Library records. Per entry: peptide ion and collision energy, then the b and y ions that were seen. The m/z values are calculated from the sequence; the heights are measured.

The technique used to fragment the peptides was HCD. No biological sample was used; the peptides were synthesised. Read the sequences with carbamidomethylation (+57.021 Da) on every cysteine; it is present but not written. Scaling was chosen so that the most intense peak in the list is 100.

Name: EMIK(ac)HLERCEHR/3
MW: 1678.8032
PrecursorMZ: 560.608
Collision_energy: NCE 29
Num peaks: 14
175.119 18 y1
261.090 15 b2
312.178 19 y2
374.174 1 b3
379.180 6 y5^2
443.701 15 y6^2
500.243 30 y7^2
568.773 95 y8^2
601.251 2 y4
653.825 100 y9^2
684.824 3 b10^2
710.367 99 y10^2
753.353 5 b11^2
775.888 16 y11^2

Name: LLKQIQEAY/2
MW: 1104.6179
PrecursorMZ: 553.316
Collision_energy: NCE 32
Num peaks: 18
182.081 100 y1
227.175 17 b2
253.118 44 y2
355.270 5 b3
362.739 9 b6^2
382.161 3 y3
427.261 14 b7^2
462.779 2 b8^2
483.329 25 b4
510.219 5 y4
596.413 20 b5
623.304 2 y5
724.472 12 b6
751.362 1 y6
853.514 17 b7
879.457 41 y7
924.551 9 b8
992.541 9 y8

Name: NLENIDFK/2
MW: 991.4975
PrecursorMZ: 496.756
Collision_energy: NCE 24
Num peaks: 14
147.113 12 y1
228.134 34 b2
294.181 18 y2
357.177 7 b3
383.193 3 y6^2
409.208 9 y3
439.735 11 y7^2
471.220 3 b4
522.292 5 y4
584.304 3 b5
636.335 27 y5
699.331 2 b6
765.378 100 y6
878.462 7 y7

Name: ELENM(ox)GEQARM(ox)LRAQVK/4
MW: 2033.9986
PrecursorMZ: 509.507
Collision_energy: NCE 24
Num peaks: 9
147.113 1 y1
243.134 5 b2
406.236 5 y10^3
468.258 59 y12^3
517.269 34 y13^3
555.284 100 y14^3
598.298 78 y15^3
635.993 4 y16^3
701.883 2 y12^2

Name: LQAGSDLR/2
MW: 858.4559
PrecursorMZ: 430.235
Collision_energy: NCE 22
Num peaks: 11
242.150 44 b2
274.145 1 y5^2
288.203 13 y2
313.187 8 b3
373.693 9 y7^2
403.230 1 y3
490.262 2 y4
547.283 18 y5
572.267 2 b6
618.321 100 y6
746.379 5 y7

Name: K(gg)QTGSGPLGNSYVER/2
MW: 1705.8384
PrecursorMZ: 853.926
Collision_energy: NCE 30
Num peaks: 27
175.119 16 y1
304.162 12 y2
371.204 33 b2
403.230 10 y3
472.251 23 b3
517.767 3 y9^2
529.273 6 b4
566.293 7 y4
616.305 8 b5
653.325 13 y5
668.828 2 y13^2
673.326 9 b6
732.857 2 y14^2
767.368 10 y6
824.390 41 y7
883.463 9 b8
937.474 4 y8
940.485 4 b9
1034.526 35 y9
1054.528 4 b10
1091.548 45 y10
1178.580 22 y11
1235.601 51 y12
1304.623 2 b12
1336.649 100 y13
1403.691 2 b13
1464.708 11 y14

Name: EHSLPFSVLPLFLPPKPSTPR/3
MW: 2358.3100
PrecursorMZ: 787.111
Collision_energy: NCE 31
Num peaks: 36
175.119 1 y1
267.109 40 b2
272.172 2 y2
354.141 29 b3
391.730 4 y7^2
440.256 45 y8^2
467.225 11 b4
496.798 2 y9^2
505.769 5 b9^2
554.295 5 b10^2
557.304 16 y5
570.332 2 y10^2
610.837 2 b11^2
675.401 17 y12^2
685.399 2 y6
711.346 2 b6
731.943 5 y13^2
781.477 4 y14^2
782.452 18 y7
798.378 3 b7
824.993 3 y15^2
879.505 100 y8
897.446 10 b8
947.053 22 y17^2
992.589 16 y9
1003.596 3 y18^2
1010.531 16 b9
1047.112 3 y19^2
1139.657 10 y10
1220.667 4 b11
1252.741 3 y11
1349.794 55 y12
1367.736 3 b12
1462.878 6 y13
1480.820 2 b13
1648.979 1 y15

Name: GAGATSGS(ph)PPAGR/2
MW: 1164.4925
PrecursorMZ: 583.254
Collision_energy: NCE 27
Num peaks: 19
129.066 6 b2
175.119 4 y1
186.087 33 b3
232.140 6 y2
257.124 37 b4
358.172 24 b5
400.230 6 y4
404.671 6 y8^2
445.204 7 b6
455.195 24 y9^2
490.714 9 y10^2
497.283 100 y5
519.224 10 y11^2
664.281 8 y6
721.303 39 y7
808.335 77 y8
909.383 93 y9
980.420 4 y10
1037.441 8 y11

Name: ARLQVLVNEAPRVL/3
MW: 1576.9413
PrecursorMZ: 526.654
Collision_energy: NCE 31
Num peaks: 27
132.102 2 y1
228.146 1 b2
235.148 4 b4^2
242.666 8 y4^2
278.184 1 y5^2
284.682 8 b5^2
341.230 19 b3
387.271 3 y3
390.758 6 b7^2
399.727 2 y7^2
447.780 2 b8^2
449.261 1 y8^2
469.288 29 b4
484.324 100 y4
512.301 15 b9^2
555.361 57 y5
568.357 95 b5
674.396 5 b12^2
681.441 89 b6
684.404 32 y6
780.509 39 b7
798.447 84 y7
894.552 12 b8
897.515 25 y8
1010.599 2 y9
1023.595 5 b9
1094.632 2 b10

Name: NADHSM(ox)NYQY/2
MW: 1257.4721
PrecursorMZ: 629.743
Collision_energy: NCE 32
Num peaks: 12
182.081 50 y1
186.087 11 b2
310.140 9 y2
336.624 5 b6^2
393.645 16 b7^2
438.173 13 b4
475.177 16 b8^2
525.205 17 b5
672.241 33 b6
786.284 100 b7
949.347 41 b8
1077.405 10 b9

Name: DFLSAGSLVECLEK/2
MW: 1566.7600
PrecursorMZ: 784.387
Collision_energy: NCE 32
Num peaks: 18
147.113 5 y1
263.103 100 b2
276.155 7 y2
376.187 20 b3
389.239 7 y3
463.219 8 b4
489.252 1 y8^2
534.256 2 b5
549.270 27 y4
591.277 2 b6
678.313 31 y5
777.381 25 y6
890.465 15 y7
977.497 14 y8
1034.519 52 y9
1105.556 27 y10
1192.588 51 y11
1305.672 7 y12